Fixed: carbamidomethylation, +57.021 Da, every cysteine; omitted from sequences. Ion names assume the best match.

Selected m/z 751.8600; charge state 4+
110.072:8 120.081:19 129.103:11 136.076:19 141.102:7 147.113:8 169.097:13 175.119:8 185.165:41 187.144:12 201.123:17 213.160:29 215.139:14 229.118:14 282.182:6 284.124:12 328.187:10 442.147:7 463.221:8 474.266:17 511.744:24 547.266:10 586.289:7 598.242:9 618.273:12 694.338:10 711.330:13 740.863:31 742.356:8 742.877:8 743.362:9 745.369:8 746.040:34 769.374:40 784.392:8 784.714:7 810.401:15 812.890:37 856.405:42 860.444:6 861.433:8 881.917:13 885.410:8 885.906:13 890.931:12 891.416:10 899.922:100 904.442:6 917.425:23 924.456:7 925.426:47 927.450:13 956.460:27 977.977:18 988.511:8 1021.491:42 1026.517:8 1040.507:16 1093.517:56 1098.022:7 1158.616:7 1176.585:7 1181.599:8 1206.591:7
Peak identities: 136.076: Imm-Y, 141.102: internal-PA-28, 169.097: internal-PA, 175.119: y1, 185.165: internal-IV-28, 201.123: internal-IS, 213.160: internal-IV, 282.182: internal-PAI, 284.124: internal-DPA, 328.187: internal-IVD, 442.147: internal-YMM[Oxidation], 463.221: b7^2, 474.266: y4, 511.744: b8^2, 547.266: b9^2, 598.242: b4, 711.330: b5, 740.863: y13^2, 769.374: y14^2, 810.401: b6, 812.890: y15^2, 856.405: y16^2, 861.433: b7-64, 891.416: y17-17^2, 899.922: y17^2, 925.426: b7, 956.460: y18^2, 1040.507: y20^2, 1093.517: b9, 1098.022: y21^2, 1206.591: b10
Call: RYMM[Oxidation]IVDPAISSSGPAGSYRPYDEGLR
Confidence in the match: 55%
Not ruled out: RYM[Oxidation]MIVDPAISSSGPAGSYRPYDEGLR, probability 45%
Positional isomers that this scan does not fully resolve.
Taxon: Homo sapiens
Precursor neutral mass: 3003.411 Da

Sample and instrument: Source organism: Homo sapiens. Digestion enzyme: trypsin. How were the ions fragmented? By HCD.